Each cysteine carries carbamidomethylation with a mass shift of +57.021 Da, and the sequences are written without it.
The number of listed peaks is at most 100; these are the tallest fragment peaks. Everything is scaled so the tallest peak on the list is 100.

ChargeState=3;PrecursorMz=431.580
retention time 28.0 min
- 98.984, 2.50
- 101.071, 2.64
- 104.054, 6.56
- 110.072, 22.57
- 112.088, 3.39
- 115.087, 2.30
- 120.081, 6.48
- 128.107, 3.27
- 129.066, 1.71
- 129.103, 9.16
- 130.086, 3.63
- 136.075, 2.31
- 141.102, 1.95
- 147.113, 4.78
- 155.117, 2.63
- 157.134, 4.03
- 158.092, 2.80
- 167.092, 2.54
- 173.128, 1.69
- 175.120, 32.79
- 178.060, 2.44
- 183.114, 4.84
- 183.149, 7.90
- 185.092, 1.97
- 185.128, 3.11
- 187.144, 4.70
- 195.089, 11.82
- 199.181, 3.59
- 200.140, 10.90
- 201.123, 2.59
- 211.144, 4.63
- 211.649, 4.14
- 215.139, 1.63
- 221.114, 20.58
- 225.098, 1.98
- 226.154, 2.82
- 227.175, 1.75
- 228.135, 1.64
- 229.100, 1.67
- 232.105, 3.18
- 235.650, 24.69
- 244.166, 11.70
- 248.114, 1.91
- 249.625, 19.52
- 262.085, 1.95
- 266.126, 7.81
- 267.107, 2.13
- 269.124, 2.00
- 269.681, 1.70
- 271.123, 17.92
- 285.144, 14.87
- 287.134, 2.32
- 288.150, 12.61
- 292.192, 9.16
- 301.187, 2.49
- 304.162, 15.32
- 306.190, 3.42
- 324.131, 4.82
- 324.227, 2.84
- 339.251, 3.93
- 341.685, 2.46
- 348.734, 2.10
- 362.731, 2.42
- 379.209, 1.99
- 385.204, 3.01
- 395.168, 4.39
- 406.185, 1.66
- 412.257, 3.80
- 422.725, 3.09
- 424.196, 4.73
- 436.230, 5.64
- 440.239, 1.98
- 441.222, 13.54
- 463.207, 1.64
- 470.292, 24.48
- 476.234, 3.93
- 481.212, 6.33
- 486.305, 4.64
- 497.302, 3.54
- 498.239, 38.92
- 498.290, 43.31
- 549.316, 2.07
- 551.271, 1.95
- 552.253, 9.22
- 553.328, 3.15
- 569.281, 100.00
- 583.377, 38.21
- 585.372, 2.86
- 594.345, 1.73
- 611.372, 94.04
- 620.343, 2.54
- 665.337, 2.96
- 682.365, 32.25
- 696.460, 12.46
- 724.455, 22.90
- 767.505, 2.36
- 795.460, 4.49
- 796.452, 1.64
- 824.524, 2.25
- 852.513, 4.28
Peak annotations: 101.071 AG-CO internal; 104.054 immonium M; 110.072 immonium H; 112.088 immonium R-NH3; 129.066 AG internal; 157.134 LA-CO internal; 158.092 y1-NH3; 167.092 GH-CO internal; 175.120 y1; 183.149 PI-CO internal; 185.128 LA internal; 195.089 GH internal; 199.181 IL-CO internal; 211.144 PI internal; 221.114 y3^2; 227.175 IL internal; 249.625 y4^2; 266.126 AGH internal; 267.107 HE internal; 271.123 b2-NH3; 285.144 y5^2; 287.134 y2-NH3; 288.150 b2; 304.162 y2; 306.190 b5^2; 324.131 GHE internal; 324.227 PIL internal; 341.685 y6^2; 362.731 b6^2; 379.209 LAGH internal; 385.204 b3; 395.168 AGHE internal; 424.196 y3-NH3; 441.222 y3; 470.292 a4; 481.212 y4-NH3; 498.239 y4; 498.290 b4; 551.271 y5-H2O; 552.253 y5-NH3; 569.281 y5; 583.377 a5; 594.345 b5-NH3; 611.372 b5; 665.337 y6-NH3; 682.365 y6; 696.460 a6; 724.455 b6; 824.524 a8; 852.513 b8
Sequences that fit: {"MRPILLAGHER": "firm, 99%"}
Formula: C56H97N19O14S
Theoretical neutral mass: 1291.7183 Da
Intensity explained: 78%
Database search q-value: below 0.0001
Source protein: Eukaryotic translation initiation factor 3 subunit I (TIF34, A0A2H3FFC3)
Taxon: Gibberella zeae
Precursor neutral mass: 1291.718 Da

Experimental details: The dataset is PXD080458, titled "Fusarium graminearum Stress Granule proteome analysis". Biological source: Fusarium graminearum. Conditions of this sample: extract: stress granule-enriched fraction. For digestion, trypsin was used. Acquired on Q Exactive.